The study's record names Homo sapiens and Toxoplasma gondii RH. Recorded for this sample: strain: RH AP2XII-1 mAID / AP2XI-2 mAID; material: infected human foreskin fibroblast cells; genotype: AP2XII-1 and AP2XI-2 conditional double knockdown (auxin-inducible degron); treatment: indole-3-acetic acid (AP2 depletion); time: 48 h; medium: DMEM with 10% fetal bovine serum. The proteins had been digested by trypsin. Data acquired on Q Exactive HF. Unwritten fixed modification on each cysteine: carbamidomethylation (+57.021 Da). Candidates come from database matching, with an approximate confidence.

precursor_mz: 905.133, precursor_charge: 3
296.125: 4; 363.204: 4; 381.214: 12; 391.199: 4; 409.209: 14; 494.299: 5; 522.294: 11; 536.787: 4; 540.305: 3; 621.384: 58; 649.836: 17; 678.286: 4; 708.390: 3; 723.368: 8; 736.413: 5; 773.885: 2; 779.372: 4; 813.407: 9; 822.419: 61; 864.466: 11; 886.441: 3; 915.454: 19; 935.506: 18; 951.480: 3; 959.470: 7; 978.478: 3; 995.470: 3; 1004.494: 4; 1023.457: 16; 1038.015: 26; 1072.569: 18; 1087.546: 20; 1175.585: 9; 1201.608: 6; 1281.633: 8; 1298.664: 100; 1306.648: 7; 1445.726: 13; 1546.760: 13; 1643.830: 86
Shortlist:
  EPSLIVSSAWPTFPEHAQDPVLHR | 99%
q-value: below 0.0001
Precursor neutral mass: 2712.377 Da
Residues the ladder does not order: E1-I5, S7-A9, P20-R24
Peak identities: 296.125 [b3-H2O], 409.209 [b4-H2O], 522.294 [b5-H2O], 536.787 [y9++], 540.305 [b5], 621.384 [y5], 649.836 [y11++], 678.286 [int(PEHAQD)], 708.390 [b7-H2O], 723.368 [y12++], 736.413 [y6], 773.885 [y13++], 813.407 [y14-H2O++], 822.419 [y14++], 864.466 [y7], 915.454 [y15++], 935.506 [y8], 1038.015 [y18++], 1072.569 [y9], 1087.546 [y19++], 1201.608 [y10], 1281.633 [y11-NH3], 1298.664 [y11], 1445.726 [y12], 1546.760 [y13], 1643.830 [y14]